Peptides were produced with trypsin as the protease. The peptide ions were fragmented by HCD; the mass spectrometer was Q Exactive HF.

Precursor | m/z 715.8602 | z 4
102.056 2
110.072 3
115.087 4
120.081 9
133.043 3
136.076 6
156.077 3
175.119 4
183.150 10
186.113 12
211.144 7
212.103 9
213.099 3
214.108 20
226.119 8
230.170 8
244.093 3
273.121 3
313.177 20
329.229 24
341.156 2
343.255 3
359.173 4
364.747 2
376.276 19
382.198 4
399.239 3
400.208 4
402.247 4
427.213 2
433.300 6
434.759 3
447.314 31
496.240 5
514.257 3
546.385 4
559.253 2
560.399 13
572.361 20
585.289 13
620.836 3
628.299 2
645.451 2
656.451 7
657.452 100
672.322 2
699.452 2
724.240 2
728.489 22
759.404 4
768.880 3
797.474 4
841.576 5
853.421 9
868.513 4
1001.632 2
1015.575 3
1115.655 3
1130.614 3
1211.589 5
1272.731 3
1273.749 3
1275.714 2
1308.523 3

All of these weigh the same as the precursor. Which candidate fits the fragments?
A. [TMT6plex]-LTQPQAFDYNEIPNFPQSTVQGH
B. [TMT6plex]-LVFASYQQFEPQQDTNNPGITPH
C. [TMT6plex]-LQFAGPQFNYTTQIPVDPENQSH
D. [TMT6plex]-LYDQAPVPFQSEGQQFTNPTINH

A: [TMT6plex]-LTQPQAFDYNEIPNFPQSTVQGH. The counts of b and y ions that match are 13 for A, 2 for B, 2 for C and 2 for D.

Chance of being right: 0.99
Annotated peaks:
102.056: E immonium
110.072: H immonium
120.081: F immonium
136.076: Y immonium
156.077: y1+
212.103: y4-NH3++
213.099: y2+
230.170: whole tag
341.156: y3+
343.255: b1+
427.213: y8++
572.361: b3+
628.299: y6+
797.474: b5+
853.421: y8+
868.513: b6+
1015.575: b7+
1130.614: b8+
1211.589: y11+